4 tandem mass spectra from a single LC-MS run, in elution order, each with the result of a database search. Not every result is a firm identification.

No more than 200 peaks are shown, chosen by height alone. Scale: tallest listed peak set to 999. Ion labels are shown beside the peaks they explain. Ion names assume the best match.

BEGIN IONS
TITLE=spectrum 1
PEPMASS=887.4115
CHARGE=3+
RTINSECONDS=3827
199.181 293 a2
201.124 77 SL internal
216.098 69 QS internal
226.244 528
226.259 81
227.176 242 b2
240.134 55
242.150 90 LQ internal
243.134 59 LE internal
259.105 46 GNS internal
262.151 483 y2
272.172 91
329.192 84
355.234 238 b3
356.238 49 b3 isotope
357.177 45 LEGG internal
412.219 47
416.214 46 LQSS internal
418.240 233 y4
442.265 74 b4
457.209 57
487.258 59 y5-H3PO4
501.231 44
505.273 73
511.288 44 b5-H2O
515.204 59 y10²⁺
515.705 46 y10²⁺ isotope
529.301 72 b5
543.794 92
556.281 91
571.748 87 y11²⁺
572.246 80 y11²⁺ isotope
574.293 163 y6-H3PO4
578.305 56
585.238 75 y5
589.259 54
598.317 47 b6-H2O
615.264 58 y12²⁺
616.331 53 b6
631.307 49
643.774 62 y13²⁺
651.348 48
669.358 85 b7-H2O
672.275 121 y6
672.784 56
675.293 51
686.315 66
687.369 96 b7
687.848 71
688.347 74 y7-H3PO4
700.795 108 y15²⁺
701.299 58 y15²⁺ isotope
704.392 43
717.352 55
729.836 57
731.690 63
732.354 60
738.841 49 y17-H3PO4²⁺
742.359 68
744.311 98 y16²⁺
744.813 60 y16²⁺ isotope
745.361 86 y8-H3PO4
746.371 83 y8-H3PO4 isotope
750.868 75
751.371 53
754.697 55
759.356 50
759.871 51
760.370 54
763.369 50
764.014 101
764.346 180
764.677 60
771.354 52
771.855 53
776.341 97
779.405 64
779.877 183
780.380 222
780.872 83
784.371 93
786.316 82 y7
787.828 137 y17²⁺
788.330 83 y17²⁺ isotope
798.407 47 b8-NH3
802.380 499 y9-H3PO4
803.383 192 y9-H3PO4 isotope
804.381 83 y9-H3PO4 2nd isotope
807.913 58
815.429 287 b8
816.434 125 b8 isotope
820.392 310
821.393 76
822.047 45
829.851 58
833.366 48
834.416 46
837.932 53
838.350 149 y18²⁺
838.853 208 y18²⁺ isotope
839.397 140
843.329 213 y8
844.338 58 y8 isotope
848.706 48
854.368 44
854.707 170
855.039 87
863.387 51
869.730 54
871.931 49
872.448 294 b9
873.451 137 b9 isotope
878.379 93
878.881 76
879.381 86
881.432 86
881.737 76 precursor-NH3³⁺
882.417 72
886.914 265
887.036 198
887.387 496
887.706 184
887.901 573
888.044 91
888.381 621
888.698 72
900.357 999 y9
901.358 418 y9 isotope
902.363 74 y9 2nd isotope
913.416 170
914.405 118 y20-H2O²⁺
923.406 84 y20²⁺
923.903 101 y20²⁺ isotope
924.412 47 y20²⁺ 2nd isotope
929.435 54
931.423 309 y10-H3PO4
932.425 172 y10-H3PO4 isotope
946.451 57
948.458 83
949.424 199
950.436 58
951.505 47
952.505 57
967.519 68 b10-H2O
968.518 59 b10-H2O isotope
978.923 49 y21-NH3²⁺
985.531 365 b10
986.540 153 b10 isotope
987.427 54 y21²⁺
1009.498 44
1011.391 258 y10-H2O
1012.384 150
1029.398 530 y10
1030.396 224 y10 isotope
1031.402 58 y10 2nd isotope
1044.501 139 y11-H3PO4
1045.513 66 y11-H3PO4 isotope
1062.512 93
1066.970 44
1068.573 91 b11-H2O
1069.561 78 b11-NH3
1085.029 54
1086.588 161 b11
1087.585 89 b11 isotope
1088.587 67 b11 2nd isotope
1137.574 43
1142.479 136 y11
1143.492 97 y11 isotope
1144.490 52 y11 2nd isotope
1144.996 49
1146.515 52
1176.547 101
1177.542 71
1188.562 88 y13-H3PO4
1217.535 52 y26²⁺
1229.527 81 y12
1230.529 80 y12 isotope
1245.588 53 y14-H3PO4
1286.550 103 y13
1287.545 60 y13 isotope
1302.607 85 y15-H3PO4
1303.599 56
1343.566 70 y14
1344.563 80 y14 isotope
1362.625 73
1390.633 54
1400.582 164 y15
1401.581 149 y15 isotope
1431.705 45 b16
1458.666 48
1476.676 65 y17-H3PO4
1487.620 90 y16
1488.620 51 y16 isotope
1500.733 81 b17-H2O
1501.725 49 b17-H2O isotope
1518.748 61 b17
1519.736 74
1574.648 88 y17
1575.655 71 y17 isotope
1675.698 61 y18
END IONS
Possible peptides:
* ILQSSSAQGLTSSGGGSLEGGNSS[Phospho]GVSR (moderate)
* ILQSSSAQGLTSSGGGSLEGGNS[Phospho]SGVSR (very low)

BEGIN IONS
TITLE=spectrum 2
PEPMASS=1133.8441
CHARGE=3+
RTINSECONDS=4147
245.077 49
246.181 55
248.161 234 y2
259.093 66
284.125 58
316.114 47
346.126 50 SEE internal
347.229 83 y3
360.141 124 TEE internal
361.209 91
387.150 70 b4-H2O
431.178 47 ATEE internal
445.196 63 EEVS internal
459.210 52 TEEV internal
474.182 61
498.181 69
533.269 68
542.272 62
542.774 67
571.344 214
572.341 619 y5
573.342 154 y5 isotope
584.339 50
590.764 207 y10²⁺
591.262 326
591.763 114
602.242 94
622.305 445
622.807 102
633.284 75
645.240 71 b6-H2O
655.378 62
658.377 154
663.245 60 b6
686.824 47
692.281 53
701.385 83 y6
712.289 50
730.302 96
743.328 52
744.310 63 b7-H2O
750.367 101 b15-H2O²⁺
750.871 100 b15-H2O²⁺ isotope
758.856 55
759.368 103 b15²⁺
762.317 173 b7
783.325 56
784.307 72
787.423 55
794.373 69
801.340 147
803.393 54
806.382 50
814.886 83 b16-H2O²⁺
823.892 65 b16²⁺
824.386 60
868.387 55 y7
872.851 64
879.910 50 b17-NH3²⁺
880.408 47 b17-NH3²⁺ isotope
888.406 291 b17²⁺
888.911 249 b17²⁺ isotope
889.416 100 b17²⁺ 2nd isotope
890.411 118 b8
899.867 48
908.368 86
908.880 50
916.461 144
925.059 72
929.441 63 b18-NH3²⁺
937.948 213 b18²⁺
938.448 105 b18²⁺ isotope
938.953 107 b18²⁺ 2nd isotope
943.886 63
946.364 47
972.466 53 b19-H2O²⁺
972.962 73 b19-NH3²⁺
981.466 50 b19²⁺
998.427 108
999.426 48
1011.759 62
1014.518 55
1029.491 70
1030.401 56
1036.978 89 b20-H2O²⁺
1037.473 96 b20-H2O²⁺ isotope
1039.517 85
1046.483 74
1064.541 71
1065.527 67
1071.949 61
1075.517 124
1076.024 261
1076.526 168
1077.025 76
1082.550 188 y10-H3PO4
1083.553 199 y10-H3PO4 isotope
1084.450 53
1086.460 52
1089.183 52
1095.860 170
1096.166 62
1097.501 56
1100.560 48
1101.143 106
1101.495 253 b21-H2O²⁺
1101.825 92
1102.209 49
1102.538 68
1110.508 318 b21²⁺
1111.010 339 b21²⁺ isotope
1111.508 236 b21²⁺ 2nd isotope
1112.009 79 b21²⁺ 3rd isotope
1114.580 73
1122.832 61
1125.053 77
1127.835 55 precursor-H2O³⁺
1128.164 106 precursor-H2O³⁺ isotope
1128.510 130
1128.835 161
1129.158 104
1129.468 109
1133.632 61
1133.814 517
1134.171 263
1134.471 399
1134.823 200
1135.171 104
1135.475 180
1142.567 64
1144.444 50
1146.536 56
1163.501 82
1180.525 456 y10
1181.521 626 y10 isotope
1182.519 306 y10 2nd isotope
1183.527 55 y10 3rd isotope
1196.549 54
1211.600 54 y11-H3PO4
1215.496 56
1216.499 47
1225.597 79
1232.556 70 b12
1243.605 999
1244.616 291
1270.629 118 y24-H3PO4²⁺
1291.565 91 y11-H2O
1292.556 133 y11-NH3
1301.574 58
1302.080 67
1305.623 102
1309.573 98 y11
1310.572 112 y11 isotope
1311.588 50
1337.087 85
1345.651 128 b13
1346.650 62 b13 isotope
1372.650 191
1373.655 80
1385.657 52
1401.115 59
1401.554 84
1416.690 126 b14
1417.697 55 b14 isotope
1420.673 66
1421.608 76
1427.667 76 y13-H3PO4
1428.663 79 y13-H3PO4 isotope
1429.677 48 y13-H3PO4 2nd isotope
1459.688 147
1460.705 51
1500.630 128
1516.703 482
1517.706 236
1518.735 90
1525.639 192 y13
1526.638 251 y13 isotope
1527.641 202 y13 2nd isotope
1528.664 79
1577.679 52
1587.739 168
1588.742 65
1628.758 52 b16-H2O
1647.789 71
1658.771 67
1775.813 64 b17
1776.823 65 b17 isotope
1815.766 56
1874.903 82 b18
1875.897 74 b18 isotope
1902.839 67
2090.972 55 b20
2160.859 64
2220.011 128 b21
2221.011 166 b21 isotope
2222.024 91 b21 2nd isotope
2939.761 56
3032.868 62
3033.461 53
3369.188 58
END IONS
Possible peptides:
* ESSTEEVKPSASIATEEVSEEPNTS[Phospho]EPQVTK (low)
* ESSTEEVKPSASIATEEVSEEPNT[Phospho]SEPQVTK (low)
Probably mixed in: ESQEQQANNNADAVDEAAGSEPTEEESPIDVK (3+), giving 246.181: y2; 361.209: y3; 474.182: b4; 571.344: y5; 602.242: b5; 658.377: y6; 730.302: b6; 787.423: y7; 801.340: b7; 916.461: y8; 1243.605: y11; 1372.650: y12; 1459.688: y13; 1516.703: y14; 1587.739: y15; 1658.771: y16; 1902.839: y18

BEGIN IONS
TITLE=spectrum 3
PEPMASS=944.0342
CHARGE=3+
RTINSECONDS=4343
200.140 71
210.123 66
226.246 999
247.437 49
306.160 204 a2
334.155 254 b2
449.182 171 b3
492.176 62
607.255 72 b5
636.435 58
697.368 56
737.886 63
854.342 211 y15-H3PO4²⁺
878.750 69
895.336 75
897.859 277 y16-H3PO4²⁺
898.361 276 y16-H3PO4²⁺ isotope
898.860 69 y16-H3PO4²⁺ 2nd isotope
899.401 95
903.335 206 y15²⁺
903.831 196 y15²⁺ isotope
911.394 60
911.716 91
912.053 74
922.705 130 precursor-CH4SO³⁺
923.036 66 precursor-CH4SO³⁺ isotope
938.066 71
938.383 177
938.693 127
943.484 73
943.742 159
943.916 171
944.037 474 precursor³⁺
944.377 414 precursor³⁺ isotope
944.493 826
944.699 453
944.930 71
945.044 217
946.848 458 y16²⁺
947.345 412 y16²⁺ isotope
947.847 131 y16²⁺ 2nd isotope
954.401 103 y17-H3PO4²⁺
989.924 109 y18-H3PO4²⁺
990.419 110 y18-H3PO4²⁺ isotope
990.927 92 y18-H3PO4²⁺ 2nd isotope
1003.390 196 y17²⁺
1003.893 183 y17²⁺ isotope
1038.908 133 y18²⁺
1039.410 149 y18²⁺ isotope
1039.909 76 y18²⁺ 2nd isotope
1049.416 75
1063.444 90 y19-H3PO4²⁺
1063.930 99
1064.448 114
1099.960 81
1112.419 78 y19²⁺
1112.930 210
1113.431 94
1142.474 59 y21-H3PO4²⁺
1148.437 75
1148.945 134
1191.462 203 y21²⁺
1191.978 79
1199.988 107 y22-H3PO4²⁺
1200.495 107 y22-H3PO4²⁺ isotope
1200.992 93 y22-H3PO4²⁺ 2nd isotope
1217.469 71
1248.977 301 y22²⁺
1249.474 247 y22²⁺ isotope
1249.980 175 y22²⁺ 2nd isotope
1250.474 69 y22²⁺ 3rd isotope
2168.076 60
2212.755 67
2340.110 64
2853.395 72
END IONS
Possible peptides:
* FWDSAM[Oxidation]ALSPNEDDEDSRSES[Phospho]SMK (very low)
* FWDSAM[Oxidation]ALSPNEDDEDSRSESS[Phospho]MK (very low)
* FWDSAM[Oxidation]ALSPNEDDEDSRS[Phospho]ESSMK (very low)
* FWDSAM[Oxidation]ALSPNEDDEDS[Phospho]RSESSMK (very low)

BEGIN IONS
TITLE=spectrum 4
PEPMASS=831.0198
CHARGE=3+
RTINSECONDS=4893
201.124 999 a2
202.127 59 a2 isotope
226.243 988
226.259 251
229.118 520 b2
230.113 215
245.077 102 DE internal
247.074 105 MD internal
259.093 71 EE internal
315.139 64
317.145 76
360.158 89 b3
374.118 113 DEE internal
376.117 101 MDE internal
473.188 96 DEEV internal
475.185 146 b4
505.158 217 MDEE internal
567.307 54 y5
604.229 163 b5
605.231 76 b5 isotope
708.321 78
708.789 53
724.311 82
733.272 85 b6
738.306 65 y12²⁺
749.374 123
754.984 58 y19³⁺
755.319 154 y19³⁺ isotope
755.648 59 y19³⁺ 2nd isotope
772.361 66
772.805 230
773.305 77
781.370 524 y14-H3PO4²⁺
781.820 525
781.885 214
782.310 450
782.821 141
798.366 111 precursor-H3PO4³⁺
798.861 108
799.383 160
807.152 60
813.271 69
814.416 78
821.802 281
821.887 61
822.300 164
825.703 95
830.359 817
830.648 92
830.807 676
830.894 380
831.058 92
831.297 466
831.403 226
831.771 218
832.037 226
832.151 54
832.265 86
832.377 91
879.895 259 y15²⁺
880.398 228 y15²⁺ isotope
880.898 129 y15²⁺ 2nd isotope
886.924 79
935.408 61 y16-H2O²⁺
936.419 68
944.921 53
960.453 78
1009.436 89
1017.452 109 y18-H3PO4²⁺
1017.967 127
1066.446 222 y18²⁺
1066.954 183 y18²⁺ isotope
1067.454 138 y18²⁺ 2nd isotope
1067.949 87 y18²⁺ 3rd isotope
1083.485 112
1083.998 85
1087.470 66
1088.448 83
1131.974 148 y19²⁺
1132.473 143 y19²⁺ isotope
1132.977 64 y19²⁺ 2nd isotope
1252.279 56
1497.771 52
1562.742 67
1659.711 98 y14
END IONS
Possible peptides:
* DIMDEEVPSM[Oxidation]LES[Phospho]THNGTYVK (low)
* DIMDEEVPSM[Oxidation]LEST[Phospho]HNGTYVK (very low)
* DIMDEEVPS[Phospho]M[Oxidation]LESTHNGTYVK (very low)

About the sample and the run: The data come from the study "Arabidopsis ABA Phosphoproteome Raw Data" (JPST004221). The sample was obtained from Arabidopsis thaliana. Phosphopeptides enriched by HAMMOC (hydroxy acid-modified metal oxide chromatography); label-free quantification by data-dependent acquisition on a Q Exactive. Experimental condition: strain: Col-0; genotype: wild type; material: root; treatment: abscisic acid (ABA); dose: 50 µM; time: 0 min; extract: phosphopeptide enrichment (HAMMOC). Protein digestion was performed with trypsin. Mass spectrometer: Q Exactive. Fragmentation method: HCD.